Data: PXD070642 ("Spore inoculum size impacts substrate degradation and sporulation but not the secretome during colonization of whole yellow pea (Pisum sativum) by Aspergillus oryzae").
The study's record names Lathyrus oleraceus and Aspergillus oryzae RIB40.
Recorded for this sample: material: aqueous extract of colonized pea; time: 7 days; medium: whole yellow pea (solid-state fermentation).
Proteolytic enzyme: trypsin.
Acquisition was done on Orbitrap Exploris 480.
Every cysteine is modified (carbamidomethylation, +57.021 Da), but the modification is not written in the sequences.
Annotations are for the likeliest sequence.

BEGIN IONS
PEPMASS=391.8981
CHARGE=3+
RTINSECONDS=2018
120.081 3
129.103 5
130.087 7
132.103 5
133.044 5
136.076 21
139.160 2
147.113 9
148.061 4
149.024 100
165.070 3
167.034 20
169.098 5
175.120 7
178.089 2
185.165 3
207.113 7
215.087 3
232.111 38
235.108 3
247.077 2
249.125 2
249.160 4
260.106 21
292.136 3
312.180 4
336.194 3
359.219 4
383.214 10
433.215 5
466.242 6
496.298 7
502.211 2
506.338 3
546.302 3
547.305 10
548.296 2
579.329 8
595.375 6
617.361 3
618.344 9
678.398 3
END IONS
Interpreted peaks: y3+ = 383.214, b6+ = 579.329, y1+ = 175.120, y4+ = 496.298, y5+ = 595.375, b5+ = 466.242, y2+ = 312.180, b7+ = 678.398
Possible peptides:
* HGLTGIVIAHR, probability 0.90
Modifications: none
Formula: C52H88N18O13
Share of listed intensity explained: 14%
From protein: Molybdopterin synthase catalytic subunit (cnxH, Q2U4W2)
Position in protein: 98-108
Taxon: Aspergillus oryzae
Residues the ladder does not order: H1-G5